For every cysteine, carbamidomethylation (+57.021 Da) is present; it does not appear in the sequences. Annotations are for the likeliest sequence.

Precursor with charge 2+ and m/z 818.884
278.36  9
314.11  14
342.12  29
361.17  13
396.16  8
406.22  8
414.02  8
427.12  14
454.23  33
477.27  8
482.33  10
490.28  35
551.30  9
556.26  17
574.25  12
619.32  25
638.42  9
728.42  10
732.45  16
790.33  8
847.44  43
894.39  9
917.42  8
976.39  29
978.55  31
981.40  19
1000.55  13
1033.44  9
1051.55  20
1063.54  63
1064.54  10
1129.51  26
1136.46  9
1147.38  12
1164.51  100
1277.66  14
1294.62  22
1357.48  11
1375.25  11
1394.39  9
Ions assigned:
361.17: y3+
490.28: y4+
619.32: y5+
732.45: y6+
847.44: y7+
976.39: y8+
1063.54: y9+
1164.51: y10+
1277.66: y11+
574.25: b5+
790.33: b7+
342.12: b3-H2O+
556.26: b5-H2O+
1129.51: b10-H2O+
1064.54: y9+ 13C
Best match: ETEITSEDLEEVSR [confident]
Mods: none | Formula: C66H109N17O31 | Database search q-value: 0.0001 | Protein: Hypothetical_protein_conserved (CGC20_24385, A0A3S5H5H8) | Species: Leishmania donovani | Observed mass: 1635.753 Da | Order taken from the database: E1-E3, V12-R14

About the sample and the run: Organism of origin: Leishmania donovani. Recorded for this sample: strain: HU3; material: promastigote cells; time: mid-logarithmic growth phase; medium: RPMI with 10% fetal bovine serum and hemin. Cleavage enzyme: trypsin. Spectra were acquired on LTQ Orbitrap Velos. Fragments were measured at unit resolution, so match them within 0.5 m/z.